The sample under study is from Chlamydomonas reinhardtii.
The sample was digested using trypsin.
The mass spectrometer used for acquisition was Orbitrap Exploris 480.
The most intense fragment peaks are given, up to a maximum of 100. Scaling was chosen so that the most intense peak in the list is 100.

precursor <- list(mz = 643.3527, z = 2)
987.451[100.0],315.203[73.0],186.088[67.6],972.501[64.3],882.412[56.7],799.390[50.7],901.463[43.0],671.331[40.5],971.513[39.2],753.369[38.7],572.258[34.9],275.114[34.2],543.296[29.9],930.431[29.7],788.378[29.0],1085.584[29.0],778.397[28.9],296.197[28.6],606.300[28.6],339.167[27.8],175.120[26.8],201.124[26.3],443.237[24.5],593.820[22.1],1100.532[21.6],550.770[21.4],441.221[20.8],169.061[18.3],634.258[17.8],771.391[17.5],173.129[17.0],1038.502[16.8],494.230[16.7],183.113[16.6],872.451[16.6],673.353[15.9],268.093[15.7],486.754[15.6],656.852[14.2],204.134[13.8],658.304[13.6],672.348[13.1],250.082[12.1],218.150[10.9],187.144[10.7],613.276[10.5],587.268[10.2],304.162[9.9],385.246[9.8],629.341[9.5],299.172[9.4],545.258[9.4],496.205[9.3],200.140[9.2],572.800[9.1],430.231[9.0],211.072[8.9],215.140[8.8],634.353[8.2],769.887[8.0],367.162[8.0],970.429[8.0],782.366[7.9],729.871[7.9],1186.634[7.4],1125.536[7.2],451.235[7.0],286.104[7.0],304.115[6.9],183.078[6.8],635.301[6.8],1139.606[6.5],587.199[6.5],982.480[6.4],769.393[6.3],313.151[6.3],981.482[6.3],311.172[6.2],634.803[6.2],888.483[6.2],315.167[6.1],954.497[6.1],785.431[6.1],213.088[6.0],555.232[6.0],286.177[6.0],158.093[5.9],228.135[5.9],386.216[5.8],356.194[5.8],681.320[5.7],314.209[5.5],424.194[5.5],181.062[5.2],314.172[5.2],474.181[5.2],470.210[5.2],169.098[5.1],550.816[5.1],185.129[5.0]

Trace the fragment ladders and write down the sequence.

The precursor sits at m/z 643.3527 with charge 2+, so the neutral mass is 1284.691 Da.

y series, C-terminal end first, starting from the mass of water plus a proton (19.018):
y2 218.150: +199.132 = maybe A + K; order not shown
y3 315.203: +97.053 = P
y4 430.231: +115.028 = D
y5 545.258: +115.027 = D
y6 673.353: +128.095 = K
y7 788.378: +115.025 = D
y8 901.463: +113.085 = L/I
y9 972.501: +71.038 = A
y10 1085.584: +113.083 = L/I
y11 1186.634: +101.050 = T
Last y -> MH+ (whole peptide): 99.06 = V

Reading from the N-terminal end, the b series starts at a proton (1.007):
b2 201.124: +200.117 = maybe L/I + S, or T + V; order not shown
b3 314.209: +113.085 = L/I
b4 385.246: +71.037 = A
b? 971.513: +586.267 = residues left unassigned
b? 1139.606: +168.093 = maybe A + P; order not shown
From the last b ion to the whole peptide (MH+ - H2O): 128.08 = K

b 1139.606 plus y 218.150 differs from the neutral mass plus two protons by 71.05 = A

The matched peptide reads VTLALDKDDPAK and has a calculated mass of 1284.693 Da. These steps cannot tell L from I.

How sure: firm
Peak annotations: 218.15 y(2), 315.20 y(3), 430.23 y(4), 545.26 y(5), 673.35 y(6), 788.38 y(7), 901.46 y(8), 451.24 y(8)^2, 972.50 y(9), 486.75 y(9)^2, 1085.58 y(10), 543.30 y(10)^2, 1186.63 y(11), 593.82 y(11)^2, 201.12 b(2), 314.21 b(3), 385.25 b(4), 971.51 b(9), 1139.61 b(11), 200.14 y(2)-H2O, 183.11 b(2)-H2O, 296.20 b(3)-H2O, 173.13 a(2), 634.35 parent-H2O^2, 286.18 internal TLA, 474.18 internal DKDD